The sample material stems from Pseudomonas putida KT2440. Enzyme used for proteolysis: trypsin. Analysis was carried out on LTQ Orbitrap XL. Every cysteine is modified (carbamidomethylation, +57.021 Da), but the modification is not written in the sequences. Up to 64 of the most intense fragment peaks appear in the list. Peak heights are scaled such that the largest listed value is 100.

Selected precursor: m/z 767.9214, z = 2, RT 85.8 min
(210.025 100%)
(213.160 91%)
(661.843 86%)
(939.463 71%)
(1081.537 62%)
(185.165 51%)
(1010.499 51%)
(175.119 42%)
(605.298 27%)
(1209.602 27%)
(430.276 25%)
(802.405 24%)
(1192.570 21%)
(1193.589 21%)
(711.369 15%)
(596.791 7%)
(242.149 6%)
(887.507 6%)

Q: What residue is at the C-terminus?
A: Arginine (R).

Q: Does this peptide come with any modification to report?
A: Nope.

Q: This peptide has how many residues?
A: 14 residues.

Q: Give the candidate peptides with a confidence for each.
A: IVLQAAHEQDLAAR
Estimated confidence: confident
Other contenders: none in contention

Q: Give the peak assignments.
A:
175.119 → y1
430.276 → y4
802.405 → y7
939.463 → y8
1010.499 → y9
1081.537 → y10
1209.602 → y11
605.298 → y11^2
661.843 → y12^2
213.160 → b2
1192.570 → y11-NH3
596.791 → y11-NH3^2
185.165 → a2
242.149 → int LQ

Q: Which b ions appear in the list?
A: b2.

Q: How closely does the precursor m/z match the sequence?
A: Computed m/z 767.9204, giving +1.2 ppm error.

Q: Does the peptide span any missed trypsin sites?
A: Missed cleavages: none.